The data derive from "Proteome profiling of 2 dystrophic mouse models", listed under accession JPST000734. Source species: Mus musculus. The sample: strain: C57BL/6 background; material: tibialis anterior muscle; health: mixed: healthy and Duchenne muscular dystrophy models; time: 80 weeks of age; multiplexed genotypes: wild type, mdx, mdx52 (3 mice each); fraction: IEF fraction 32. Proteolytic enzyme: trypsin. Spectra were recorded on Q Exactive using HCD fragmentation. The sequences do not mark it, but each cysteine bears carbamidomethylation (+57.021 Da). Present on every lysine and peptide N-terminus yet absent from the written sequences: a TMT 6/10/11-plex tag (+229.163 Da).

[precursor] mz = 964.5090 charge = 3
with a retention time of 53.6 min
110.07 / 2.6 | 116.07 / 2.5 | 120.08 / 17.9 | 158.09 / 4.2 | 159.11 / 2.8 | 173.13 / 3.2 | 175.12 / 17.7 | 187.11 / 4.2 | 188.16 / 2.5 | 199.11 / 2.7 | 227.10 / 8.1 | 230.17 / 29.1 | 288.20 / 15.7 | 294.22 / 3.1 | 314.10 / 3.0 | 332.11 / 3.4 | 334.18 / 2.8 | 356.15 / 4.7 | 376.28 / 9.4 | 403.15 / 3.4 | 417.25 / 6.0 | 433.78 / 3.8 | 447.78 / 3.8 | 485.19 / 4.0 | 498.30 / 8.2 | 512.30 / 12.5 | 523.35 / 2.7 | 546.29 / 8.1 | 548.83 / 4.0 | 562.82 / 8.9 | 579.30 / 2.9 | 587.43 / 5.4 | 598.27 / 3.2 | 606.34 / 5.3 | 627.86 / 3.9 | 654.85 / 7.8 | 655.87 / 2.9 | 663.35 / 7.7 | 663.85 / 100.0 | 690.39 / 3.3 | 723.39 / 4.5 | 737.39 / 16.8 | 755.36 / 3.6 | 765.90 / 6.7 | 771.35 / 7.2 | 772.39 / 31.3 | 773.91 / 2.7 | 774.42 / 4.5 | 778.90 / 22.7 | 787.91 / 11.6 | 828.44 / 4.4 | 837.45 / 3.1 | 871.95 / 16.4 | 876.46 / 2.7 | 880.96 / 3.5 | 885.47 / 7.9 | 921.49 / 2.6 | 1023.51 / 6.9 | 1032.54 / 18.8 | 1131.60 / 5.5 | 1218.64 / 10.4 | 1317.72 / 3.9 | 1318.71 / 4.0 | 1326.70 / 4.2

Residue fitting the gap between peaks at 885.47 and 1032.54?
The separation is 147.07, consistent with phenylalanine (F) at residue mass 147.07.

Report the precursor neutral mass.
2890.505 Da, found by subtracting 1.00728 from the m/z and multiplying the difference by 3.

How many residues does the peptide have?
It has 21 residues.

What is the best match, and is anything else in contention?
KYGSETSDFTVSVFIPEEELR
Est. probability: 99%

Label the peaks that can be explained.
120.08 immonium F; 158.09 y1-NH3; 159.11 internal-VS-CO; 175.12 y1; 187.11 internal-VS; 199.11 internal-PE-CO; 227.10 internal-PE; 230.17 whole tag; 288.20 y2; 294.22 b1(2+); 334.18 internal-SVF; 356.15 internal-PEE; 417.25 y3; 447.78 b4(2+); 485.19 internal-PEEE; 512.30 b5(2+); 546.29 y4; 562.82 b6(2+); 587.43 b1; 598.27 internal-PEEEL; 606.34 b7(2+); 654.85 b8-H2O(2+); 663.85 b8(2+); 737.39 b9(2+); 755.36 y6-NH3; 772.39 y6; 774.42 y13-H2O(2+); 778.90 b10-H2O(2+); 787.91 b10(2+); 828.44 b11-H2O(2+); 837.45 b11(2+); 871.95 b12-H2O(2+); 880.96 b12(2+); 885.47 y7; 921.49 b13-H2O(2+); 1032.54 y8; 1131.60 y9; 1218.64 y10; 1317.72 y11; 1318.71 y11 iso1; 1326.70 b8

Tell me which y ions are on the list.
y1, y2, y3, y4, y6, y7, y8, y9, y10 and y11.